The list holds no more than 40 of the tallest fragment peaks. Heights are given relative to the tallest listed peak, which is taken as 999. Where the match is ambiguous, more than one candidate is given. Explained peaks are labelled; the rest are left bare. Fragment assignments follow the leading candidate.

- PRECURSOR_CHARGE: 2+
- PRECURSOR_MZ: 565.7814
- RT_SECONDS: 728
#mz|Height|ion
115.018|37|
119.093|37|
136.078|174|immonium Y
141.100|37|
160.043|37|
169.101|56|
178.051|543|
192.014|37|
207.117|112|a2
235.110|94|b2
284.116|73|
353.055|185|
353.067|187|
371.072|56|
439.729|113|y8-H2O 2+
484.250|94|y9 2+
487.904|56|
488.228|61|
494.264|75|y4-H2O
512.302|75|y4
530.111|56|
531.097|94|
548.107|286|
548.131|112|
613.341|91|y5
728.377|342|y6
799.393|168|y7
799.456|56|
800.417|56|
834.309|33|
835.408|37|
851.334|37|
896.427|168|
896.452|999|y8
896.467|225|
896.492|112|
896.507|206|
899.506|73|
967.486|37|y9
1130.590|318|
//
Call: YAPADTTVHR
Confidence: confident
Next best: -
PTMs: none
Formula: C49H75N15O16
Calculated monoisotopic mass: 1129.5516 Da
Mass error: -3.0 ppm
Cleavages seen: 6 of 9
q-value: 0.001
Precursor neutral mass: 1129.548 Da
Order taken from the database: T7-R10

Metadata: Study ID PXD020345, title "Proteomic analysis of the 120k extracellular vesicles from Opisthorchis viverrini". This one is from Opisthorchis viverrini. Experimental condition: material: 120k extracellular vesicles from adult worm excretory/secretory products; medium: RPMI 1640 with 1% glucose; extract: intravesicular cargo proteins (sonication release); fraction: gel slice 2. enzyme=trypsin. Mass spectrometer used: TripleTOF 6600.